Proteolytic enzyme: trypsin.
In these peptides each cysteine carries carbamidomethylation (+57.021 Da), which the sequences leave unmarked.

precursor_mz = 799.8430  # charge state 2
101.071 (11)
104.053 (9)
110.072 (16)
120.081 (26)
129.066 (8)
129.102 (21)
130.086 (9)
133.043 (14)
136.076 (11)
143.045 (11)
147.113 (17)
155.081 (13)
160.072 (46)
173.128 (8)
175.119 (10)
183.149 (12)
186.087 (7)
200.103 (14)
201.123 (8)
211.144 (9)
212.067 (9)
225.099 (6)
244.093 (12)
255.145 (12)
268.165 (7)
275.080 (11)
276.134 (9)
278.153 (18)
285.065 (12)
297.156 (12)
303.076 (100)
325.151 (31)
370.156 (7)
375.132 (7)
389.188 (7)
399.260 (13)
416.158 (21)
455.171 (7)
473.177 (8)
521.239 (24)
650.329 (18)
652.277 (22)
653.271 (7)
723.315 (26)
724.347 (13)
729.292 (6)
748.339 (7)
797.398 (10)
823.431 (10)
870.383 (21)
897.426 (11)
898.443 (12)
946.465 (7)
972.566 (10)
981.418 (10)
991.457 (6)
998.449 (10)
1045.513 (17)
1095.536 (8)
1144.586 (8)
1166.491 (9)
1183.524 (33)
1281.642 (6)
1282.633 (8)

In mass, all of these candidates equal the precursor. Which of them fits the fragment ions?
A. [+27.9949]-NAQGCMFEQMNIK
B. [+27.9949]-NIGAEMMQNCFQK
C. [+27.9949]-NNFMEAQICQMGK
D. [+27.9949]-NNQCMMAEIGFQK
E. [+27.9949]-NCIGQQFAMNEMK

Option: E; peptide: [+27.9949]-NCIGQQFAMNEMK.

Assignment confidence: probable
Peak labels: 101.071 is imm(Q) | 104.053 is imm(M) | 120.081 is imm(F) | 129.102 is y1-H2O | 130.086 is y1-NH3 | 133.043 is imm(C(cam)) | 143.045 is b1 | 147.113 is y1 | 186.087 is GQ internal | 244.093 is NE internal | 275.080 is a2 | 276.134 is QF internal | 278.153 is y2 | 285.065 is b2-H2O | 303.076 is b2 | 375.132 is MNE internal | 389.188 is y3-H2O | 416.158 is b3 | 455.171 is b4-H2O | 473.177 is b4 | 521.239 is y4 | 652.277 is y5 | 723.315 is y6 | 729.292 is b6 | 870.383 is y7 | 981.418 is y8-NH3 | 998.449 is y8 | 1166.491 is y10-NH3 | 1183.524 is y10